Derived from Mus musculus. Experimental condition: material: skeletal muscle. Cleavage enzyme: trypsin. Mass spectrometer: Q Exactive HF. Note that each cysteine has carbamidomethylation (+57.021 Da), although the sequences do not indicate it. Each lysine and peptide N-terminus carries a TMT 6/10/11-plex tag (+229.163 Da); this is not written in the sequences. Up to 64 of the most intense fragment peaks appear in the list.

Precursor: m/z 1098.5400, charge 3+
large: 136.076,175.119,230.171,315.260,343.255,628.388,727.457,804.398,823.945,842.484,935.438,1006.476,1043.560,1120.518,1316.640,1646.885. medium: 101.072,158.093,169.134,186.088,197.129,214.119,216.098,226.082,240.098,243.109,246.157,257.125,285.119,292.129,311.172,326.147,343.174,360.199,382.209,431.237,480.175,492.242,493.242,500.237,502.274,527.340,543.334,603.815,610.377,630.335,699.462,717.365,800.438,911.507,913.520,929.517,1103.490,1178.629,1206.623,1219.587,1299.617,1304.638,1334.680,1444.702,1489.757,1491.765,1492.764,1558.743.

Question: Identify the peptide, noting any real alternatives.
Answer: IPSTVDSNYQQSSVNQPVNAMSSQAANAR (confidence 0.99)

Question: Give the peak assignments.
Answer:
175.12 → y1
246.16 → y2
360.20 → y3
431.24 → y4
502.27 → y5
630.34 → y6
717.37 → y7
804.40 → y8
935.44 → y9
1006.48 → y10
1120.52 → y11
1219.59 → y12
1316.64 → y13
1444.70 → y14
1558.74 → y15
343.26 → b1
527.34 → b3
628.39 → b4
727.46 → b5
842.48 → b6
929.52 → b7
1043.56 → b8
1206.62 → b9
1334.68 → b10
158.09 → y1-17
343.17 → y3-17
1103.49 → y11-17
1299.62 → y13-17
610.38 → b4-18
911.51 → b7-18
315.26 → a1
699.46 → a5
1178.63 → a9
169.13 → internal PV-28
186.09 → internal NA
197.13 → internal PV
214.12 → internal VN
216.10 → internal QS
243.11 → internal NQ
257.13 → internal QQ
292.13 → internal YQ
311.17 → internal PVN
382.21 → internal PVNA
480.18 → internal DSNY
500.24 → internal PSTVD
101.07 → Imm-Q
136.08 → Imm-Y
230.17 → tag ion

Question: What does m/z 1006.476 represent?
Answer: Peak m/z 1006.476 -> y10: the last 10 residues (AMSSQAANAR), charge 1+.

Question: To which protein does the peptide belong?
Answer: Myotilin (Myot, Q9JIF9), residues 111 to 139.

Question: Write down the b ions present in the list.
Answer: b1, b3, b4, b5, b6, b7, b8, b9 and b10.

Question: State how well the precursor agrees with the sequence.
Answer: The calculated m/z equals 1098.5388; accordingly, the error equals +1.1 ppm.